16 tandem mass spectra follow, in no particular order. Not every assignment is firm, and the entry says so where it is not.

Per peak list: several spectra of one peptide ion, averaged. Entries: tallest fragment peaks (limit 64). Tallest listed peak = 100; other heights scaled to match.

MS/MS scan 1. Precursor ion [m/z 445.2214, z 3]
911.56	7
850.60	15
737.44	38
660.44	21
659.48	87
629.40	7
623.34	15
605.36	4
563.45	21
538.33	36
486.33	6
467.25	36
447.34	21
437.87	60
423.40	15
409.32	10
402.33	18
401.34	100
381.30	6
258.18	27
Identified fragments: y6 at 659.48, y8 at 911.56, y10 2+ at 563.45, b4 at 423.40, b5 at 538.33, y2-H2O at 258.18, y4-NH3 at 486.33, y8-H2O 2+ at 447.34, y6 iso1 at 660.44
Proposed sequence: AHDVDHGVNLEK
Certainty: 90%
Theoretical neutral mass: 1332.6422 Da
Intensity explained: 44%
Bond coverage: 4 of 11
Residues whose order the peaks leave open: A1-H2, D3-V4, G7-K12

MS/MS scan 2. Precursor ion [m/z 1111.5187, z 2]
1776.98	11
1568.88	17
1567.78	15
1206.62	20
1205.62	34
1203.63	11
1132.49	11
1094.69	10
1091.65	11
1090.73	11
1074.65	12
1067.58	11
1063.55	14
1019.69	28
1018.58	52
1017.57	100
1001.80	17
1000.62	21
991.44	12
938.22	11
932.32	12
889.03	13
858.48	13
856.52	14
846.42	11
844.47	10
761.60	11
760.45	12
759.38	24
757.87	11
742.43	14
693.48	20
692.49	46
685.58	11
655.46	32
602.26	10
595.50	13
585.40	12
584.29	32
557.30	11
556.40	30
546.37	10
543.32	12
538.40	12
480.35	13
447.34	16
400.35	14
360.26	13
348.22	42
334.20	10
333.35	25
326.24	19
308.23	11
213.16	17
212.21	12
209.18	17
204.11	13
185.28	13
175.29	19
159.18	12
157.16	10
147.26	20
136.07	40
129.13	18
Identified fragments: y1 at 147.26, y2 at 333.35, y3 at 480.35, y4 at 595.50, y5 at 692.49, y8 at 1017.57, y9 at 1132.49, y10 at 1203.63, y10 2+ at 602.26, y13 at 1567.78, y16 2+ at 938.22, b2 at 185.28, b3 at 348.22, b4 at 447.34, b5 at 584.29, b6 at 655.46, b7 at 742.43, b8 at 856.52, b10 at 1090.73, b11 at 1205.62, y1-H2O at 129.13, y8-NH3 at 1000.62, a2 at 157.16, a5 at 556.40, imm(Y) at 136.07, imm(W) at 159.18, b5 iso1 at 585.40, y5 iso1 at 693.48, y8-NH3 iso1 at 1001.80, y8 iso1 at 1018.58, b11 iso1 at 1206.62, y13 iso1 at 1568.88
Proposed sequence: AIYVHASNYADPNNPDFWK
Certainty: 99%
Theoretical neutral mass: 2221.0229 Da
Intensity explained: 64%
Bond coverage: 15 of 18
Residues whose order the peaks leave open: A1-I2, P12-N14

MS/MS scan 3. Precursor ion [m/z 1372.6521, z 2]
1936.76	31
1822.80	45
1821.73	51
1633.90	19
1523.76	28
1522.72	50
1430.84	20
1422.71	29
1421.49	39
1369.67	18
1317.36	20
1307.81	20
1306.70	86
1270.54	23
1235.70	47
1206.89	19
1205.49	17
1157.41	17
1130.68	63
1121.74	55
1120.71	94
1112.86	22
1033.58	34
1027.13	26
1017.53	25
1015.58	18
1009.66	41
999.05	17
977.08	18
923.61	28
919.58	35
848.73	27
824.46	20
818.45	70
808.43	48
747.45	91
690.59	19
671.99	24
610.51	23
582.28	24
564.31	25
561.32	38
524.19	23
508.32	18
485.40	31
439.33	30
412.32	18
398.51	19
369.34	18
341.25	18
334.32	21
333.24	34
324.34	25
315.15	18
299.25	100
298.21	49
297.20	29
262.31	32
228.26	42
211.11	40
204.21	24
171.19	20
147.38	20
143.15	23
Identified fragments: y2 at 262.31, y3 at 333.24, y5 at 561.32, y6 at 690.59, y7 at 747.45, y8 at 818.45, y9 at 919.58, y10 at 1033.58, y11 at 1120.71, y12 at 1235.70, y13 at 1306.70, y14 at 1421.49, y15 at 1522.72, y18 at 1821.73, y19 at 1936.76, y22 2+ at 1130.68, b2 at 171.19, b3 at 299.25, b4 at 398.51, b5 at 485.40, b6 at 582.28, b8 at 808.43, b9 at 923.61, y3-H2O at 315.15, y10-H2O at 1015.58, y16-NH3 at 1633.90, b6-H2O at 564.31, b12-NH3 at 1205.49, a2 at 143.15, y11 iso1 at 1121.74, y13 iso1 at 1307.81, y15 iso1 at 1523.76, y18 iso1 at 1822.80
Proposed sequence: AVQVSPILDGNQTDADSNTAGEEVASR
Certainty: 99%
Theoretical neutral mass: 2743.2897 Da
Intensity explained: 64%
Bond coverage: 20 of 26
Residues whose order the peaks leave open: A1-V2, G10-Q12, E23-V24, S26-R27

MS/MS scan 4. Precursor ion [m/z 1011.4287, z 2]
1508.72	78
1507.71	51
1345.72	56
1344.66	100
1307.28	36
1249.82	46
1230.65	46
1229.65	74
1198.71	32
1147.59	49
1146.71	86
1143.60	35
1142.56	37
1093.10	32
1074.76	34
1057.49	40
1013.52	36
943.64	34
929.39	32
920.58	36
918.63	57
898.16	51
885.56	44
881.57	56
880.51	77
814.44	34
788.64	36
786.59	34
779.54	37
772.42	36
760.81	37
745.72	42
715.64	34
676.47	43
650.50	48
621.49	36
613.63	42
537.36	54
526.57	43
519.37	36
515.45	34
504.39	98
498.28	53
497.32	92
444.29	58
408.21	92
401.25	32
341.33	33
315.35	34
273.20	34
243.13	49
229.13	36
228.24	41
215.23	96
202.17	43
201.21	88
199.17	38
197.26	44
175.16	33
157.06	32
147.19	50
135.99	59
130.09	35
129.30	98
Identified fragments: y1 at 147.19, y3 at 408.21, y4 at 537.36, y5 at 650.50, y6 at 779.54, y9 at 1142.56, y10 at 1229.65, y11 at 1344.66, y12 at 1507.71, b2 at 243.13, b4 at 444.29, b5 at 515.45, b5-H2O at 497.32, a2 at 215.23, y7 or b8 at 880.51, y10 iso1 at 1230.65, y11 iso1 at 1345.72
Proposed sequence: ELSNAYDSMMTELEC[+57.0215]TK
Certainty: 99%
Theoretical neutral mass: 2020.8428 Da
Intensity explained: 33%
Bond coverage: 11 of 16
Residues whose order the peaks leave open: E1-L2, S3-N4, M9-T11, C15-T16

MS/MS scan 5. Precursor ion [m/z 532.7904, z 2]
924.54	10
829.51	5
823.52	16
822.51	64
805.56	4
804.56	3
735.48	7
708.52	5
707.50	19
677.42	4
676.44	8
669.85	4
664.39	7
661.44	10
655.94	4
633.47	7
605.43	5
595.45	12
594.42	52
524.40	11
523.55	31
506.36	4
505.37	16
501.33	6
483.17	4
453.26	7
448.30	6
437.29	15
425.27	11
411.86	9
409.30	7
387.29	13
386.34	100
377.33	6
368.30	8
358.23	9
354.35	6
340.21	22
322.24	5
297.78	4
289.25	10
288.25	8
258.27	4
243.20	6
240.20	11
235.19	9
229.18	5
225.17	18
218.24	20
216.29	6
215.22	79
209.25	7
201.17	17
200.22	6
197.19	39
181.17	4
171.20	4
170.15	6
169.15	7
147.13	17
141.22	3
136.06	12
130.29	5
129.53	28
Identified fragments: y1 at 147.13, y2 at 218.24, y3 at 289.25, y4 at 386.34, y6 at 594.42, y6 2+ at 297.78, y7 at 707.50, y7 2+ at 354.35, y8 at 822.51, y8 2+ at 411.86, b2 at 243.20, b3 at 358.23, y2-H2O at 200.22, y2-NH3 at 201.17, y4-H2O at 368.30, y5-H2O at 505.37, y8-H2O at 804.56, y8-NH3 at 805.56, b2-H2O at 225.17, b3-H2O at 340.21, b4-H2O at 453.26, b6-H2O at 661.44, b8-H2O at 829.51, a2 at 215.22, y4 iso1 at 387.29, y6 iso1 at 595.45, y7 iso1 at 708.52, y8 iso1 at 823.52
Proposed sequence: EIDIAHPAAK
Certainty: 99%
Theoretical neutral mass: 1063.5662 Da
Intensity explained: 64%
Bond coverage: 7 of 9
Residues whose order the peaks leave open: E1-I2, A5-H6

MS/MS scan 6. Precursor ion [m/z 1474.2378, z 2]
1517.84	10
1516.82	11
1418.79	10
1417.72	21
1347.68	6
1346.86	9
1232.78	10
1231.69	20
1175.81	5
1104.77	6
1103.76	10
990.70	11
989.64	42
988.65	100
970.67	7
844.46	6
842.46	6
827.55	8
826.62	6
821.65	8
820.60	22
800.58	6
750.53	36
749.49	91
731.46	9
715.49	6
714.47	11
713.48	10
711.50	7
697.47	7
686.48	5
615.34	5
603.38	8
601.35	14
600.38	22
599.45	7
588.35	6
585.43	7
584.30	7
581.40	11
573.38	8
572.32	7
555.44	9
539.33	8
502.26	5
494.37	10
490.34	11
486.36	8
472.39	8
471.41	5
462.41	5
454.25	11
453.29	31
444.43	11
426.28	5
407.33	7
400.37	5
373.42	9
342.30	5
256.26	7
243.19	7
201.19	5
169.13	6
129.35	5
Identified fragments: y3 at 407.33, y4 at 494.37, y5 at 581.40, y7 at 749.49, y8 at 820.60, y10 at 988.65, y11 at 1103.76, y13 at 1231.69, y14 at 1346.86, y15 at 1417.72, y16 at 1516.82, b4 at 400.37, b5 at 471.41, b7 at 731.46, b8 at 844.46, y2-NH3 at 243.19, b5-H2O at 453.29, b6-H2O at 600.38, b7-H2O at 713.48, b7-NH3 at 714.47, b8-H2O at 826.62, b8-NH3 at 827.55, a2 at 201.19, b7-NH3 iso1 at 715.49, y7 iso1 at 750.53, y8 iso1 at 821.65, y10 iso1 at 989.64, y13 iso1 at 1232.78, y14 iso1 at 1347.68, y15 iso1 at 1418.79, y16 iso1 at 1517.84
Proposed sequence: EVGNAFLLSGGSEGIVADGADPAAPASSFIK
Certainty: 99%
Theoretical neutral mass: 2946.4611 Da
Intensity explained: 70%
Bond coverage: 15 of 30
Residues whose order the peaks leave open: E1-N4, F6-L7, S9-I15, G19-A20, P22-A23, P25-A26, F29-K31

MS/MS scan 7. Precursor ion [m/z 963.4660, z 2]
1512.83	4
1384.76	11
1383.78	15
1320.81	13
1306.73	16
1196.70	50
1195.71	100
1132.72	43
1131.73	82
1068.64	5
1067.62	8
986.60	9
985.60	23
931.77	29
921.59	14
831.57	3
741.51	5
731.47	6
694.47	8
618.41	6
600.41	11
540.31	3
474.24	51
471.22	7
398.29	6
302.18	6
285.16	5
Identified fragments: y5 at 694.47, y7 at 985.60, y9 at 1195.71, y11 at 1383.78, y12 at 1512.83, b6 at 600.41, b7 at 731.47, y7 iso1 at 986.60, y9 iso1 at 1196.70, y11 iso1 at 1384.76
Proposed sequence: AINDEGMPIYQRPFM[+15.9949]K
Certainty: 90%
Theoretical neutral mass: 1924.9175 Da
Intensity explained: 44%
Bond coverage: 6 of 15
Residues whose order the peaks leave open: A1-D4, P8-I9, Y10-Q11, R12-K16

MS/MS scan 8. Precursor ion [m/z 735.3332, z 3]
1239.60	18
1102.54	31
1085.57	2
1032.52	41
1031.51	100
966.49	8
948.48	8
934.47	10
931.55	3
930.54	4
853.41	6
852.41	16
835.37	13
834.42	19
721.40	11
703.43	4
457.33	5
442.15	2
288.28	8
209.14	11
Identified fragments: y8 at 934.47, y9 at 1031.51, y11 at 1239.60, b7 at 852.41, b6-H2O at 721.40, b7-H2O at 834.42, b8-NH3 at 948.48, y10 or b9 at 1102.54, b7 iso1 at 853.41, y9 iso1 at 1032.52
Proposed sequence: EHENDNLIHAPADEDISER
Certainty: 90%
Theoretical neutral mass: 2202.9778 Da
Intensity explained: 81%
Bond coverage: 4 of 18
Residues whose order the peaks leave open: E1-L7, H9-A10, A12-R19

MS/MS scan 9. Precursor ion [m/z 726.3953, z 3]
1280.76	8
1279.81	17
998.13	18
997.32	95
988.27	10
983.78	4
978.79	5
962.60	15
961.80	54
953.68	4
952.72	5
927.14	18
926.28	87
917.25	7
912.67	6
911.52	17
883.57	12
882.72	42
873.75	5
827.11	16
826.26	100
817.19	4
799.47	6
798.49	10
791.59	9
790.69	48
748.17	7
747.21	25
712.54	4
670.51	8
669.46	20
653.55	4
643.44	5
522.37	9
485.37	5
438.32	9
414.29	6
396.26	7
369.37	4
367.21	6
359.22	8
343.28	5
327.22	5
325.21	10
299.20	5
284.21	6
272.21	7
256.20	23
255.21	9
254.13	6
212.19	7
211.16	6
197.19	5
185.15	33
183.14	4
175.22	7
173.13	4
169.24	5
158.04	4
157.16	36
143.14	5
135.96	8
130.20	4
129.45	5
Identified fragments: y1 at 175.22, y2 at 272.21, y3 at 359.22, y4 at 522.37, y5 at 669.46, y6 at 798.49, y7 at 911.52, y11 at 1279.81, y13 2+ at 747.21, y14 2+ at 790.69, y15 2+ at 826.26, y16 2+ at 882.72, y17 2+ at 926.28, y18 2+ at 961.80, y19 2+ at 997.32, b2 at 185.15, b3 at 256.20, b4 at 327.22, b5 at 414.29, y2-NH3 at 255.21, y15-H2O 2+ at 817.19, y16-H2O 2+ at 873.75, y17-H2O 2+ at 917.25, y18-H2O 2+ at 952.72, y19-H2O 2+ at 988.27, b5-H2O at 396.26, y1-H2O or a2 at 157.16, y5 iso1 at 670.51, y6 iso1 at 799.47, y7 iso1 at 912.67, y11 iso1 at 1280.76
Proposed sequence: ALAASLASGRPATVLEFYSPR
Certainty: 99%
Theoretical neutral mass: 2176.1641 Da
Intensity explained: 75%
Bond coverage: 15 of 20
Residues whose order the peaks leave open: A1-L2, G9-R10, P11-V14

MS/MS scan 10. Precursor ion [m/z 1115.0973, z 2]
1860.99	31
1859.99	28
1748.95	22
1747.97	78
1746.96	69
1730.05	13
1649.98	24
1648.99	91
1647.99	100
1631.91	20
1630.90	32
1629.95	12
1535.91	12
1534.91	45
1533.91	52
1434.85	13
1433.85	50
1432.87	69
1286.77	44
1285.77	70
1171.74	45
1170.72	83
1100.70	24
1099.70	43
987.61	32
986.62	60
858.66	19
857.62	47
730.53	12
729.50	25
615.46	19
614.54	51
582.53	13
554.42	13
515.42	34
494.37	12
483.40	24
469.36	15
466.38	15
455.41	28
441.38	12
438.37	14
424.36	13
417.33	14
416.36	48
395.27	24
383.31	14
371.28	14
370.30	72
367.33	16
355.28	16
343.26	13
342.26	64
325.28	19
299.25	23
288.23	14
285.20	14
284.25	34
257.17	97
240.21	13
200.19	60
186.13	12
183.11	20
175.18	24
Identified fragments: y1 at 175.18, y2 at 288.23, y4 at 416.36, y5 at 515.42, y6 at 614.54, y7 at 729.50, y8 at 857.62, y9 at 986.62, y10 at 1099.70, y11 at 1170.72, y12 at 1285.77, y13 at 1432.87, y14 at 1533.91, y15 at 1647.99, y16 at 1746.96, y17 at 1859.99, b2 at 200.19, b3 at 257.17, b4 at 370.30, b5 at 483.40, b6 at 582.53, y15-H2O at 1629.95, y15-NH3 at 1630.90, y16-NH3 at 1730.05, b2-NH3 at 183.11, b3-NH3 at 240.21, b5-NH3 at 466.38, a5 at 455.41, a6 at 554.42, a4 or y3-NH3 at 342.26, b4 iso1 at 371.28, y4 iso1 at 417.33, y6 iso1 at 615.46, y7 iso1 at 730.53, y8 iso1 at 858.66, y9 iso1 at 987.61, y10 iso1 at 1100.70, y11 iso1 at 1171.74, y12 iso1 at 1286.77, y13 iso1 at 1433.85, y14 iso1 at 1534.91, y15-NH3 iso1 at 1631.91, y15 iso1 at 1648.99, y16 iso1 at 1747.97, y17 iso1 at 1860.99
Proposed sequence: AQGIIVNTFDALEQDVVGALR
Certainty: 99%
Theoretical neutral mass: 2228.1801 Da
Intensity explained: 85%
Bond coverage: 18 of 20
Residues whose order the peaks leave open: A1-Q2, G18-A19

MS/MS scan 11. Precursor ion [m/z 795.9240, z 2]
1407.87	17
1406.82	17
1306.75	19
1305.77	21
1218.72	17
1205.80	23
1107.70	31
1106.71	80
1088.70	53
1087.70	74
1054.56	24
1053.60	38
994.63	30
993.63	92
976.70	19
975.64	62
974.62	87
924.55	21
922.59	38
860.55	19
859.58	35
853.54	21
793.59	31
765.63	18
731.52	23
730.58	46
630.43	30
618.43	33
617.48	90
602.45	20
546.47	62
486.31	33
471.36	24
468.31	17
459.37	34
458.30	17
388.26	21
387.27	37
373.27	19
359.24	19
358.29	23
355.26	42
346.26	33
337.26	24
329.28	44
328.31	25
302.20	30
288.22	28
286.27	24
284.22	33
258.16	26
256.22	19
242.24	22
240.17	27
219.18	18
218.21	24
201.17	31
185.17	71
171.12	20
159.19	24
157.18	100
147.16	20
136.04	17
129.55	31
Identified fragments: y1 at 147.16, y2 at 218.21, y3 at 346.26, y4 at 459.37, y5 at 546.47, y6 at 617.48, y7 at 730.58, y8 at 859.58, y9 at 974.62, y10 at 1087.70, y11 at 1218.72, y12 at 1305.77, y13 at 1406.82, b2 at 185.17, b3 at 286.27, b4 at 373.27, y3-H2O at 328.31, b4-H2O at 355.26, b5-H2O at 486.31, a2 at 157.18, a3 at 258.16, y6 iso1 at 618.43, y7 iso1 at 731.52, y8 iso1 at 860.55, y9 iso1 at 975.64, y10 iso1 at 1088.70, y12 iso1 at 1306.75, y13 iso1 at 1407.87
Proposed sequence: AITSMLDEIASLQAK
Certainty: 99%
Theoretical neutral mass: 1589.8335 Da
Intensity explained: 52%
Bond coverage: 13 of 14
Residues whose order the peaks leave open: A1-I2

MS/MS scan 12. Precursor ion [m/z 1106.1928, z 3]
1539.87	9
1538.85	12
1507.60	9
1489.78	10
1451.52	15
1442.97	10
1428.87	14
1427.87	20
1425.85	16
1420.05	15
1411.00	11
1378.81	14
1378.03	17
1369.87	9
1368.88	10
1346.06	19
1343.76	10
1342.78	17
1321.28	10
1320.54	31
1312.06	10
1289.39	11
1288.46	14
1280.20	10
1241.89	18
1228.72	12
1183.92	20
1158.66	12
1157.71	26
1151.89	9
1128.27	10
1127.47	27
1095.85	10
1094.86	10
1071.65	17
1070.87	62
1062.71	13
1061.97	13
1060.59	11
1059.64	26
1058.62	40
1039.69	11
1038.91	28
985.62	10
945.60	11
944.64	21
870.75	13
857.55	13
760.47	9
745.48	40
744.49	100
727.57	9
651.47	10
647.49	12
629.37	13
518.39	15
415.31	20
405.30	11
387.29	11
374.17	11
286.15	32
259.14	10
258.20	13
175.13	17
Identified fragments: y1 at 175.13, y3 at 405.30, y4 at 518.39, y5 at 647.49, y6 at 744.49, y7 at 857.55, y8 at 944.64, y9 at 1058.62, y10 at 1157.71, y11 at 1228.72, y12 at 1342.78, y13 at 1489.78, y15 2+ at 870.75, y17 2+ at 985.62, y19 2+ at 1070.87, y22 2+ at 1241.89, y24 2+ at 1320.54, b3 at 286.15, b4 at 415.31, y5-H2O at 629.37, y26-H2O 2+ at 1442.97, a3 at 258.20, y3-H2O or a4 at 387.29, y6 iso1 at 745.48, y8 iso1 at 945.60, y9 iso1 at 1059.64, y12 iso1 at 1343.76
Proposed sequence: DGIEFDGTDLIGNTQ[+0.9840]HLM[+15.9949]NAVNSLPELTER
Certainty: 60%
Other candidates: DGIEFDGTDLIGN[+0.9840]TQHLM[+15.9949]NAVNSLPELTER (confidence 25%); DGIEFDGTDLIGNTQHLM[+15.9949]N[+0.9840]AVNSLPELTER (confidence 15%)

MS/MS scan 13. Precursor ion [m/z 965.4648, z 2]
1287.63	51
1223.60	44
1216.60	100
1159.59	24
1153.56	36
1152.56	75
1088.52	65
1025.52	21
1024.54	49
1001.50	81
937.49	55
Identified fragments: y9 at 1001.50, y10 at 1088.52, y11 at 1159.59, y12 at 1216.60, y13 at 1287.63
Proposed sequence: EDEPATAGASPDVM[+15.9949]LLAAR
Certainty: 90%
Theoretical neutral mass: 1928.9150 Da
Intensity explained: 54%
Bond coverage: 5 of 18
Residues whose order the peaks leave open: E1-T6, P11-R19

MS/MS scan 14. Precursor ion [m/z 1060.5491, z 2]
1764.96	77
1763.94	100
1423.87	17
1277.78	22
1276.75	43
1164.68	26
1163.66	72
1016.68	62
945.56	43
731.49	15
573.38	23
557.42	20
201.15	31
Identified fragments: y5 at 557.42, y9 at 945.56, y10 at 1016.68, y11 at 1163.66, y12 at 1276.75, y13 at 1423.87, y16 at 1763.94, y11-H2O 2+ at 573.38, a2 at 201.15, y11 iso1 at 1164.68, y12 iso1 at 1277.78, y16 iso1 at 1764.96
Proposed sequence: DLKPENFLFASTAEEAPLK
Certainty: 90%
Theoretical neutral mass: 2119.0837 Da
Intensity explained: 97%
Bond coverage: 7 of 18
Residues whose order the peaks leave open: D1-K3, P4-N6, S11-E14, E15-K19

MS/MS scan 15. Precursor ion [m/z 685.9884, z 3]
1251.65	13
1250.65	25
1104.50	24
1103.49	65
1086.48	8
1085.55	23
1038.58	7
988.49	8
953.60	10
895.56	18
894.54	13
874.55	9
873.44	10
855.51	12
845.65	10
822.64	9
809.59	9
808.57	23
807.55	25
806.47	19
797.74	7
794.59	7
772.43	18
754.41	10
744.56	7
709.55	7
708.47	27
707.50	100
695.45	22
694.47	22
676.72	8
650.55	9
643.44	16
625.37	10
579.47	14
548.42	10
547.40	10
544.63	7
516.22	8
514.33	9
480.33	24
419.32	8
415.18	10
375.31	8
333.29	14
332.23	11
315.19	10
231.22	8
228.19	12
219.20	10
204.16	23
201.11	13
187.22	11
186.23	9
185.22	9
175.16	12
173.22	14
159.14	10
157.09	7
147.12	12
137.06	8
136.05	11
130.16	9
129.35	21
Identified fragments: y1 at 147.12, y2 at 204.16, y3 at 333.29, y4 at 480.33, y5 at 579.47, y6 at 650.55, y7 at 707.50, y8 at 806.47, y9 at 953.60, b3 at 415.18, b4 at 514.33, b6 at 772.43, b7 at 873.44, b8 at 988.49, b9 at 1103.49, b10 at 1250.65, y2-NH3 at 187.22, b5-H2O at 625.37, b6-H2O at 754.41, b7-H2O at 855.51, b9-H2O at 1085.55, a2 at 231.22, a6 at 744.56, y7 iso1 at 708.47, b9-H2O iso1 at 1086.48, b9 iso1 at 1104.50, b10 iso1 at 1251.65
Proposed sequence: EERVEETN[+0.9840]DFVGAVFEGK
Certainty: 99%
Theoretical neutral mass: 2054.9433 Da
Intensity explained: 55%
Bond coverage: 14 of 17
Residues whose order the peaks leave open: E1-R3

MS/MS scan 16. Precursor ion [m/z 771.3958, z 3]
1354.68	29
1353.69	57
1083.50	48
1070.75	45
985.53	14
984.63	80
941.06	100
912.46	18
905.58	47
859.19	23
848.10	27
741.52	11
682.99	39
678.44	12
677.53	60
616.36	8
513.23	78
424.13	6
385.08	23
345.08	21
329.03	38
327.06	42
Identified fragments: y5 at 513.23, y9 at 912.46, y13 at 1353.69, y13 2+ at 677.53, y14 2+ at 741.52, y17 2+ at 848.10, y18 2+ at 905.58, y19 2+ at 941.06, y20 2+ at 984.63, y22 2+ at 1070.75, b4 at 345.08, b23 2+ at 1083.50, b4-H2O at 327.06, y13 iso1 at 1354.68
Proposed sequence: ATATSADAAAQPSKENPSTPGLVK
Certainty: 90%
Theoretical neutral mass: 2311.1656 Da
Intensity explained: 80%
Bond coverage: 10 of 23
Residues whose order the peaks leave open: A1-T2, A3-T4, P12-E15, N16-T19, P20-V23

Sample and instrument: Taxonomy: Zea mays. The experiment used HCD for fragmentation. MS2 resolution: low (0.5 m/z tolerance).